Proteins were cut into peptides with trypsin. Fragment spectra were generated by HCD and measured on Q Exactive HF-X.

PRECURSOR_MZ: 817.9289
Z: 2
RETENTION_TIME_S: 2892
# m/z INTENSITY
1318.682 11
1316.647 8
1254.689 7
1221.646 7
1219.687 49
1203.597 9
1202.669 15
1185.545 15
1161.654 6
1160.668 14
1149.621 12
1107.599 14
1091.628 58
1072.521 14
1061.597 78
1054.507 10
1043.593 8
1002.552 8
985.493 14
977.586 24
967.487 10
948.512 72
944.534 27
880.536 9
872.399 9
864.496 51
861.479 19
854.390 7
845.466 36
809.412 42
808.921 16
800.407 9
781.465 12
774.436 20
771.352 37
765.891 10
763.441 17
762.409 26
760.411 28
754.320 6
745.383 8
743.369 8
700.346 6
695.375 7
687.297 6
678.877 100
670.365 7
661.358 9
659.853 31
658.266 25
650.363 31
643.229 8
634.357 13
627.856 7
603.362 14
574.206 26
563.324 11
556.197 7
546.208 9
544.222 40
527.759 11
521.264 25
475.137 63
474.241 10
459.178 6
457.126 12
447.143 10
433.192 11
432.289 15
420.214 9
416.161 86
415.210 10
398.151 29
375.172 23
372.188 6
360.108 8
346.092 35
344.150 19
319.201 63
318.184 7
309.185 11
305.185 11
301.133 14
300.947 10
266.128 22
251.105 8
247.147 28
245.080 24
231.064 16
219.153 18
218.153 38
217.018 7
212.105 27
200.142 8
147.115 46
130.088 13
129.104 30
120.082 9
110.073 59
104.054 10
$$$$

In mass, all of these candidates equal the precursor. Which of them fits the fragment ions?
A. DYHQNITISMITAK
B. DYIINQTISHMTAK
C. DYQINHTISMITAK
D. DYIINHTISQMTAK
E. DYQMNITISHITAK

(A)
Match counts for b and y ions: 21 for A, 6 for B, 15 for C, 6 for D and 7 for E.

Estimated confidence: very high
Annotated peaks:
- imm. M, 104.054
- imm. H, 110.073
- y1-H2O, 129.104
- y1-NH3, 130.088
- y1, 147.115
- y2-H2O, 200.142
- y2, 218.153
- a2, 251.105
- int(HQ), 266.128
- int(YH), 301.133
- y3, 319.201
- b3-H2O, 398.151
- b3, 416.161
- y4, 432.289
- b9-H2O^2, 527.759
- b4, 544.222
- y5, 563.324
- y6, 650.363
- b5, 658.266
- y12-NH3^2, 670.365
- y12^2, 678.877
- b12-H2O^2, 700.346
- b6-NH3, 754.320
- y13^2, 760.411
- y7, 763.441
- b6, 771.352
- precursor-H2O^2, 808.921
- precursor-NH3^2, 809.412
- b7-H2O, 854.390
- y8, 864.496
- b7, 872.399
- y9, 977.586
- b8, 985.493
- b9-H2O, 1054.507
- b9, 1072.521
- y10, 1091.628
- b10-H2O, 1185.545
- y11-NH3, 1202.669
- y11, 1219.687
- b11, 1316.647
Looks chimeric with: DDDEVLSVQITDGTK [z=2] - b2 231.064, y3 305.185, b3 346.092, y4 420.214, b4 475.137, y5 521.264, b5 574.206, b6 687.297, y7 762.409, y8 861.479, y9 948.512, y10 1061.597, y11 1160.668